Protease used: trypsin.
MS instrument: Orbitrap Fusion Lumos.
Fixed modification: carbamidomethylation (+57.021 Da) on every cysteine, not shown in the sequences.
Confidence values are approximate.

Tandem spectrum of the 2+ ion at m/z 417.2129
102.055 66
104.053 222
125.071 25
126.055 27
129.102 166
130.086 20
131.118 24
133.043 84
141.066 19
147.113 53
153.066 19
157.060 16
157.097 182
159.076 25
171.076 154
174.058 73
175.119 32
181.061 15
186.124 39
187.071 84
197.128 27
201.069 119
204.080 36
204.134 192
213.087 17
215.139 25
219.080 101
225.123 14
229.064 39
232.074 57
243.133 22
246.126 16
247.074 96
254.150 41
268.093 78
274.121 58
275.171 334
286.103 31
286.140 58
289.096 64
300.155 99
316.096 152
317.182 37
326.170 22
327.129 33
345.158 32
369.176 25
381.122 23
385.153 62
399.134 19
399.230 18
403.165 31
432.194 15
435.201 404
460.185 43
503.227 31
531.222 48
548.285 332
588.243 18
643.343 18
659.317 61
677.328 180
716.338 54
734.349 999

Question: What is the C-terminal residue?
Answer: K = lysine.

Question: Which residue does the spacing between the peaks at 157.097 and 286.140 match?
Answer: Between the peaks lies a gap of 129.043, matching glutamate (E), for which the residue mass is 129.043.

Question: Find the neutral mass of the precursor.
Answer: 832.411 Da, i.e. (m/z − 1.00728) × 2.

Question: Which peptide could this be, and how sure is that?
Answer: VGELCAGK
How sure: confident, 99%

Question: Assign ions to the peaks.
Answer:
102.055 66 Imm-E
104.053 222 unassigned
125.071 25 unassigned
126.055 27 unassigned
129.102 166 a2
130.086 20 y1-NH3
131.118 24 unassigned
133.043 84 Imm-C(cam)
141.066 19 unassigned
147.113 53 y1
153.066 19 unassigned
157.060 16 unassigned
157.097 182 b2
159.076 25 internal-GE-CO
171.076 154 unassigned
174.058 73 unassigned
175.119 32 unassigned
181.061 15 unassigned
186.124 39 y2-H2O
187.071 84 internal-GE
197.128 27 unassigned
201.069 119 unassigned
204.080 36 internal-CA-CO
204.134 192 y2
213.087 17 unassigned
215.139 25 internal-EL-CO
219.080 101 unassigned
225.123 14 internal-EL-H2O
229.064 39 unassigned
232.074 57 internal-CA
243.133 22 internal-EL
246.126 16 internal-LC-CO
247.074 96 unassigned
254.150 41 unassigned
268.093 78 unassigned
274.121 58 internal-LC
275.171 334 y3
286.103 31 unassigned
286.140 58 b3
289.096 64 internal-CAG
300.155 99 internal-GEL
316.096 152 unassigned
317.182 37 unassigned
326.170 22 unassigned
327.129 33 unassigned
345.158 32 internal-LCA
369.176 25 unassigned
381.122 23 unassigned
385.153 62 internal-ELC-H2O
399.134 19 unassigned
399.230 18 unassigned
403.165 31 internal-ELC
432.194 15 unassigned
435.201 404 y4
460.185 43 internal-GELC
503.227 31 unassigned
531.222 48 unassigned
548.285 332 y5
588.243 18 unassigned
643.343 18 unassigned
659.317 61 y6-H2O
677.328 180 y6
716.338 54 y7-H2O
734.349 999 y7

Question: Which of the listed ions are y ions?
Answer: y1, y2, y3, y4, y5, y6 and y7.

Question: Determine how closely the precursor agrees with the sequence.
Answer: Error 0.0 ppm vs. calculated m/z 417.2129.